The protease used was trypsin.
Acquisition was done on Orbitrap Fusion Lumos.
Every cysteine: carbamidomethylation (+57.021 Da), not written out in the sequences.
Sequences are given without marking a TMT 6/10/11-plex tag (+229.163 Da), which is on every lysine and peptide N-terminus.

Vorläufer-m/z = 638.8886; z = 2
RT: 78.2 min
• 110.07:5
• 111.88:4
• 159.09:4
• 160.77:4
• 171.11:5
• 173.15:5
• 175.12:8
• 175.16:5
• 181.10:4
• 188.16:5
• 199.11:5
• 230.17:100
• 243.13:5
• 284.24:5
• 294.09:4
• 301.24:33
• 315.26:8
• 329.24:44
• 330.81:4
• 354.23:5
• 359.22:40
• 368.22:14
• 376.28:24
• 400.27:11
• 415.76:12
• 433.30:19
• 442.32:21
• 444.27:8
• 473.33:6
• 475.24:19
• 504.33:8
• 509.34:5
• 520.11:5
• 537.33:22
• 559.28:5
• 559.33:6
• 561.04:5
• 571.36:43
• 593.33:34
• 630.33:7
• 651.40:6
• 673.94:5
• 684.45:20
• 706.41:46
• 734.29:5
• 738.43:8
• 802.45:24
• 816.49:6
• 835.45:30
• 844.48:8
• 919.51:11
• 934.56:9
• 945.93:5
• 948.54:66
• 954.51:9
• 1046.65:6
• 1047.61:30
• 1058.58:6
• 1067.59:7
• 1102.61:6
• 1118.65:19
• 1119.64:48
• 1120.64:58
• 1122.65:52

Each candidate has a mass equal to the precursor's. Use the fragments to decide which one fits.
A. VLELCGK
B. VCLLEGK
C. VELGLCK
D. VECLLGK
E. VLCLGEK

Answer: A

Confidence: 0.99
Fragment ions: {"cleaved tag": 230.17, "y6": 948.54, "y4": 706.41, "b1": 329.24, "b3": 571.36, "y3": 593.33, "a1": 301.24, "y5": 835.45, "y1": 376.28, "b2": 442.32, "b4": 684.45, "y2": 433.30, "b5": 844.48, "a5": 816.49}